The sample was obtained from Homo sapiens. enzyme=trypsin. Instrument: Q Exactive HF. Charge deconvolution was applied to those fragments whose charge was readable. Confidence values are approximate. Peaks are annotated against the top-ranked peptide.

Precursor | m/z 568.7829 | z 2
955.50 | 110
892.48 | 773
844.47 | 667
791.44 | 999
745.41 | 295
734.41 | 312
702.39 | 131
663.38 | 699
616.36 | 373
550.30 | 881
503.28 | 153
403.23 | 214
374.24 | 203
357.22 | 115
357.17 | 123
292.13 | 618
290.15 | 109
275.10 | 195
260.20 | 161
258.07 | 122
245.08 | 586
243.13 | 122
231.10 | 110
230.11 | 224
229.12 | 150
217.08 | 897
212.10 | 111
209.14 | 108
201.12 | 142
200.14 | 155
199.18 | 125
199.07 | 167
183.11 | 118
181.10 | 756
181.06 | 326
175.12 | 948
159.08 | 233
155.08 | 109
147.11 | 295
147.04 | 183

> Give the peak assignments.
y7: 791.44
y1: 175.12
a2: 217.08
y4: 550.30
y8: 892.48
y5: 663.38
b2: 245.08
y6: 734.41
int(TG): 159.08
int(TGA): 230.11
y3: 403.23
int(IFI): 374.24
int(ID): 229.12
int(ID-CO): 201.12
int(TGA-H2O): 212.10
int(ET): 231.10
y2: 290.15

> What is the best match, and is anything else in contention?
- DETGAIFIDR (confident, 99%)

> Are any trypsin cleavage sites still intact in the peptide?
Zero.

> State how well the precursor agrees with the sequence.
Error in ppm: +0.3 (calculated m/z 568.7828).

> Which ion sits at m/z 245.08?
For m/z 245.08, the assignment is b2: the first 2 residues (DE), charge 1+.